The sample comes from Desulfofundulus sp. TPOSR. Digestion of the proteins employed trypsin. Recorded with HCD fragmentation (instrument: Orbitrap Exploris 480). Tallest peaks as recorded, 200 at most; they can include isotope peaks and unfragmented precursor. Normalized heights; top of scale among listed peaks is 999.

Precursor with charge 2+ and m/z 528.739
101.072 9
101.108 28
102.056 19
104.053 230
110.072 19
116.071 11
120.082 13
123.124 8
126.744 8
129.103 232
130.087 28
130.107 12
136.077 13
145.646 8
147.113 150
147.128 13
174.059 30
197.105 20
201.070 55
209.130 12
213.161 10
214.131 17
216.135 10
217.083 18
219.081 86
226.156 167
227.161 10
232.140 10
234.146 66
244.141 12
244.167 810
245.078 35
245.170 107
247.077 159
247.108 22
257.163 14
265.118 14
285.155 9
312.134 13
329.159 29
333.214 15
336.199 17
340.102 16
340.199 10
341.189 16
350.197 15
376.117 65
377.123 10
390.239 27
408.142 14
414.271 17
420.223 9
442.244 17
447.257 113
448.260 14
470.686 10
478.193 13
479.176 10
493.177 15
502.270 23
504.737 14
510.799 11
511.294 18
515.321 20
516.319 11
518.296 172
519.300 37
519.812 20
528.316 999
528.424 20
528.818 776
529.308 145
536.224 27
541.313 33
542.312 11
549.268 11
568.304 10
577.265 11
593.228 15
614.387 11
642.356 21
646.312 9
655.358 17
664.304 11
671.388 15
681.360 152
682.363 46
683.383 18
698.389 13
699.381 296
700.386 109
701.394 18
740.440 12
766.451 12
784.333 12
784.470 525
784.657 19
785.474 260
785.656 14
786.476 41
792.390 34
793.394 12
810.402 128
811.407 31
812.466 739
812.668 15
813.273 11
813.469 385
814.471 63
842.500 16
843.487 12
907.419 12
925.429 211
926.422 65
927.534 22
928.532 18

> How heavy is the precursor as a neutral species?
Mass (neutral) 1055.463 Da, computed as (m/z − 1.00728) × 2.

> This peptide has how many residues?
Its length is 10 residues.

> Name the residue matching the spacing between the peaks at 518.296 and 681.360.
They sit 163.064 apart, and that matches tyrosine (Y) (residue mass 163.063).

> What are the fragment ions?
147.113,y_1 +K
234.146,y_2 +S
333.214,y_3 +V
390.239,y_4 +G
447.257,y_5 +G
518.296,y_6 +A
681.360,y_7 +Y
810.402,y_8 +E
925.429,y_9 +D
247.077,b_2 +MD
376.117,b_3 +E
129.103,y_1-H2O
130.087,y_1-NH3
216.135,y_2-H2O
792.390,y_8-H2O
907.419,y_9-H2O
219.081,a_2
285.155,int(AGGV)
408.142,int(DEY)
479.176,int(DEYA)
101.108,Imm-K
102.056,Imm-E
104.053,Imm-M
136.077,Imm-Y
130.107,y_1-H2O iso1
377.123,b_3 iso1
448.260,y_5 iso1
519.300,y_6 iso1
682.363,y_7 iso1
793.394,y_8-H2O iso1
811.407,y_8 iso1

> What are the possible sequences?
1. MDEYAGGVSK (secure, 99%)